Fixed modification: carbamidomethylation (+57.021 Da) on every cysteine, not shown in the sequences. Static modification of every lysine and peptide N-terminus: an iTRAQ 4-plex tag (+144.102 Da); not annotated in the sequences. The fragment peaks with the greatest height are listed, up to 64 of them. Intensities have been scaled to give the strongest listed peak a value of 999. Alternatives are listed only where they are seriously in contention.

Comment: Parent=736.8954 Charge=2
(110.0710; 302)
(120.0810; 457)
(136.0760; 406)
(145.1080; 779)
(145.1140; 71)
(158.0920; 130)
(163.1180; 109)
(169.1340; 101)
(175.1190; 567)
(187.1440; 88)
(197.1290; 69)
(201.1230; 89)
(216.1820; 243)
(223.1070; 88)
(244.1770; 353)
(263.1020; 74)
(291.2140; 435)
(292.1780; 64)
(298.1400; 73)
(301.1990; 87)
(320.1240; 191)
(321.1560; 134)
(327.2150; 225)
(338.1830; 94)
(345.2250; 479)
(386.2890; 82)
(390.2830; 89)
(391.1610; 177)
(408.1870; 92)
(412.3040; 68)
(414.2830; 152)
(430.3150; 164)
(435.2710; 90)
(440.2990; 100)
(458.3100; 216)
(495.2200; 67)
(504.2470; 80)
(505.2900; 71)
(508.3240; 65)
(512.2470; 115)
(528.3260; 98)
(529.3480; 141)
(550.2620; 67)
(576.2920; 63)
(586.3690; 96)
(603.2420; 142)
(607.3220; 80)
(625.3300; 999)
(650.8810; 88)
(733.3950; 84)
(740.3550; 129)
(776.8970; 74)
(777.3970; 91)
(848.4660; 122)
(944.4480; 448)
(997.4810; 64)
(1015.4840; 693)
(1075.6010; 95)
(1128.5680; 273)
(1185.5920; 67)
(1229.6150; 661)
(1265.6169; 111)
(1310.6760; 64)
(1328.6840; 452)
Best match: VTIAGFDLSSYR, 99%
Mods: only the fixed ones
Molecular formula: C64[13C]3H105N16[15N]O20
Precursor error: -2.1 ppm
Intensity explained: 71%
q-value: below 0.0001
Protein match: Protein-tyrosine sulfotransferase 2 (Tpst2, O88856)
Neutral mass: 1471.776 Da
Residues the ladder does not order: none
Fragment matches:
(110.0710; 302) ?
(120.0810; 457) Imm-F
(136.0760; 406) Imm-Y
(145.1080; 779) intact tag
(145.1140; 71) ?
(158.0920; 130) y1-NH3+
(163.1180; 109) ?
(169.1340; 101) ?
(175.1190; 567) y1+
(187.1440; 88) ?
(197.1290; 69) ?
(201.1230; 89) internal LS
(216.1820; 243) a1+
(223.1070; 88) ?
(244.1770; 353) b1+
(263.1020; 74) internal FD
(291.2140; 435) ?
(292.1780; 64) ?
(298.1400; 73) ?
(301.1990; 87) ?
(320.1240; 191) internal GFD
(321.1560; 134) y2-NH3+
(327.2150; 225) b2-H2O+
(338.1830; 94) y2+
(345.2250; 479) b2+
(386.2890; 82) ?
(390.2830; 89) ?
(391.1610; 177) internal AGFD
(408.1870; 92) y3-NH3+
(412.3040; 68) ?
(414.2830; 152) ?
(430.3150; 164) a3+
(435.2710; 90) ?
(440.2990; 100) b3-H2O+
(458.3100; 216) b3+
(495.2200; 67) y4-NH3+
(504.2470; 80) ?
(505.2900; 71) ?
(508.3240; 65) ?
(512.2470; 115) y4+
(528.3260; 98) ?
(529.3480; 141) b4+
(550.2620; 67) ?
(576.2920; 63) ?
(586.3690; 96) b5+
(603.2420; 142) ?
(607.3220; 80) y5-H2O+
(625.3300; 999) y5+
(650.8810; 88) ?
(733.3950; 84) ?
(740.3550; 129) y6+
(776.8970; 74) ?
(777.3970; 91) ?
(848.4660; 122) b7+
(944.4480; 448) y8+
(997.4810; 64) y9-H2O+
(1015.4840; 693) y9+
(1075.6010; 95) ?
(1128.5680; 273) y10+
(1185.5920; 67) ?
(1229.6150; 661) y11+
(1265.6169; 111) ?
(1310.6760; 64) ?
(1328.6840; 452) ?

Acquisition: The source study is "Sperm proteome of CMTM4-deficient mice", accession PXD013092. Species sampled: Mus musculus. Conditions of this sample: material: sperm; itraq mix: Cmtm4 knockout and wild type. The enzyme used for digestion was trypsin. Recorded on Q Exactive.